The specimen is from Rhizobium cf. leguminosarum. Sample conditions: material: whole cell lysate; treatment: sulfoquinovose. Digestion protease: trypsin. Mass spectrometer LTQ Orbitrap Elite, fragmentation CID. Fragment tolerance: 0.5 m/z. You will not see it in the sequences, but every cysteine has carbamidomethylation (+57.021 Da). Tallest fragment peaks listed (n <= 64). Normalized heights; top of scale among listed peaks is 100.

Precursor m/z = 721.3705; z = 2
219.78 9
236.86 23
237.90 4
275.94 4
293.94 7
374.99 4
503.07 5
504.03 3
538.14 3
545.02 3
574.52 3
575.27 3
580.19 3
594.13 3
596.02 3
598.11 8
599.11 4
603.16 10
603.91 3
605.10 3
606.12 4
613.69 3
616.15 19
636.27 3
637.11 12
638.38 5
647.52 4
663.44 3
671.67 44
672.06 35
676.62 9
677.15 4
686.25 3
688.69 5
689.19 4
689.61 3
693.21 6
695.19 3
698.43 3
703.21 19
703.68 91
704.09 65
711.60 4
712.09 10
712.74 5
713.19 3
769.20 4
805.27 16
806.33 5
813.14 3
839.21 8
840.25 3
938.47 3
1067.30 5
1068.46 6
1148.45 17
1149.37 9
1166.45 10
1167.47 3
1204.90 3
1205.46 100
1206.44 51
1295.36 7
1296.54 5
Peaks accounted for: {"1205.46": "y11", "1206.44": "y11 M+1", "671.67": "y12^2", "236.86": "b2", "1148.45": "y10", "805.27": "y7", "637.11": "b6", "712.09": "precursor-H2O^2", "603.16": "y5", "1166.45": "b11", "1149.37": "y10 M+1", "839.21": "b8", "1295.36": "b12", "293.94": "b3", "1067.30": "b10", "806.33": "y7 M+1", "1296.54": "b12 M+1", "374.99": "y3", "538.14": "b5", "840.25": "b8 M+1", "1167.47": "b11 M+1"}
Proposed peptide: VHGPFVSDVEVEK (99%)
Calculated mass: 1440.7249 Da
Precursor error: +1.1 ppm
Cleavages seen: 9 of 12